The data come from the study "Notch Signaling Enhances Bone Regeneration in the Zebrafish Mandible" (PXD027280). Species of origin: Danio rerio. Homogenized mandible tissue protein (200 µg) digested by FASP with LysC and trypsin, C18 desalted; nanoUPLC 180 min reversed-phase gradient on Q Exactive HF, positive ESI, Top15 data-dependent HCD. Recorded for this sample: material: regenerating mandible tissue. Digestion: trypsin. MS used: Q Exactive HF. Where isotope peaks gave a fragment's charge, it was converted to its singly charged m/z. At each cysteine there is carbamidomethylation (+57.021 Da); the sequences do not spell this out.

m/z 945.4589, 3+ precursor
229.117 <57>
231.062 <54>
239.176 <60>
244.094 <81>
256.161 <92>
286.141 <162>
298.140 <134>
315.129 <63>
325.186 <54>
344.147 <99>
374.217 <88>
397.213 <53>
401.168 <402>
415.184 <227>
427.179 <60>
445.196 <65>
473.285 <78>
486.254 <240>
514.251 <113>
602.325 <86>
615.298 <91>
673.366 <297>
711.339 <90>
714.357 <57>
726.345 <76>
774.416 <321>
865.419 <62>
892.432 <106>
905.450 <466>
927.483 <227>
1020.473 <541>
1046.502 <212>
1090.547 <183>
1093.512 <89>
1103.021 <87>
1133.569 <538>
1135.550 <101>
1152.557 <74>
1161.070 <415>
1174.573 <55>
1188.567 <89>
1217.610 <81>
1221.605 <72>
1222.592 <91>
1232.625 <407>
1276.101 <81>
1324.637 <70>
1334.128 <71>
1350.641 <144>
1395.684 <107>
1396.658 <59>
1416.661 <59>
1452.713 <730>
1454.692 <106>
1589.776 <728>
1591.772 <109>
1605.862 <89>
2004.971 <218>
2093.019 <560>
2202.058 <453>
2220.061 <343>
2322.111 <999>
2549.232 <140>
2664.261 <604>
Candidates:
- AVDDLTQSTNSIHGYVLDMTAEVAQR: 0.99
Elemental formula: C119H192N34O44S; Calculated mass: 2833.3552 Da; Precursor mass error: -0.1 ppm; Species: Danio rerio; Order taken from the database: A1-V2, T9-I12, A24-R26
Ion assignments: int DL (229.117), int DD (231.062), b3 (286.141), int DDL (344.147), y3 (374.217), b4 (401.168), int DDLT (445.196), y4 (473.285), a5 (486.254), b5 (514.251), y5 (602.325), b6 (615.298), y6 (673.366), b14-H2O^2 (711.339), b7-NH3 (726.345), y7 (774.416), y8 (905.450), y9 (1020.473), y19^2 (1046.502), y10 (1133.569), y21-NH3^2 (1152.557), y21^2 (1161.070), y22^2 (1217.610), b23-NH3^2 (1222.592), y11 (1232.625), y12 (1395.684), y13 (1452.713), y14 (1589.776), y18 (2004.971), y20-H2O (2202.058), y20 (2220.061), y23 (2549.232), y24 (2664.261)